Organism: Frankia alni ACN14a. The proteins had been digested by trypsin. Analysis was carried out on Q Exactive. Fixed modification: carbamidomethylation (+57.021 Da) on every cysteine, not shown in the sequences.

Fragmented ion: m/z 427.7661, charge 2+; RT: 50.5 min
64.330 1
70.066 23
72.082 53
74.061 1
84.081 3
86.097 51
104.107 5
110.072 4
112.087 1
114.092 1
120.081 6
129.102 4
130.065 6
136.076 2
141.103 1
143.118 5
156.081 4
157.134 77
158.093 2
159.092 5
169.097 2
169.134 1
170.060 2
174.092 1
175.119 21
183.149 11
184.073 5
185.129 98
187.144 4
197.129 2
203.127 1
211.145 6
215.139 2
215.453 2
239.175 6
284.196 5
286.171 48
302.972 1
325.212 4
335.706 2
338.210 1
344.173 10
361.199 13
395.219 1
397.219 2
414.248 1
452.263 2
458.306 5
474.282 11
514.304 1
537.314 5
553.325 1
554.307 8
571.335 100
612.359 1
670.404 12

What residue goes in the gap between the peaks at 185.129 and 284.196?
The peaks are 99.067 apart, matching valine (V) with residue mass 99.068.

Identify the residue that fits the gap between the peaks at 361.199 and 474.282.
The two peaks differ by 113.083; this matches leucine or isoleucine (L/I), residue mass 113.084.

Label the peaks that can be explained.
y1 175.119
y2 361.199
y3 474.282
y4 571.335
y4(2+) 286.171
y5 670.404
y5(2+) 335.706
b2 185.129
b3 284.196
y1-17 158.093
y2-17 344.173
y4-18 553.325
y4-17 554.307
a2 157.134
internal VP-28 169.134
internal PI-28 183.149
internal VP 197.129
internal PI 211.145
Imm-P 70.066
Imm-V 72.082
Imm-L/I 86.097
Imm-R-17 112.087
Imm-W 159.092

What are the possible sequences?
ALVPIWR
Match probability: 0.99
Also possible: none in contention